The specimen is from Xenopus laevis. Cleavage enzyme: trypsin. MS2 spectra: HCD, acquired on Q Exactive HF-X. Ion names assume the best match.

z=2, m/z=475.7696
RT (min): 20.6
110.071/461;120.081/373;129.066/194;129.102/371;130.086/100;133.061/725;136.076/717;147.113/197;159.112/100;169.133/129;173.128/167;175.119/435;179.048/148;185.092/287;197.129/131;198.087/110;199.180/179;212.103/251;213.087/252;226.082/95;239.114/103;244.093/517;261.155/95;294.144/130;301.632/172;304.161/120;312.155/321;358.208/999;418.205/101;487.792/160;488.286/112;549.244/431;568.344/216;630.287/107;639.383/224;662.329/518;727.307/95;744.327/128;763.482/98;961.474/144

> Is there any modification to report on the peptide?
Negative.

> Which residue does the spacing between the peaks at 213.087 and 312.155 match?
The interval measures 99.068 and matches valine (V), residue mass 99.068.

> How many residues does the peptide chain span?
A total of 9 residues.

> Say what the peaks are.
147.11 y1 +K; 261.16 y2 +N; 358.21 y3 +P; 568.34 y5 +PI; 639.38 y6 +A; 213.09 b2 +DP; 312.16 b3 +V; 129.10 y1-H2O; 130.09 y1-NH3; 294.14 b3-H2O; 185.09 a2

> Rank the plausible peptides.
DPVAPIPNK - confident, 99%

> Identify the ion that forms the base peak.
The peak at m/z 358.208 is the ion y3, which here means the last 3 residues (PNK), charge 1+.

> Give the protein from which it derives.
Secreted frizzled-related protein 3 (frzb.L, P79993), residues 302 to 310 (shared; other genes: 2).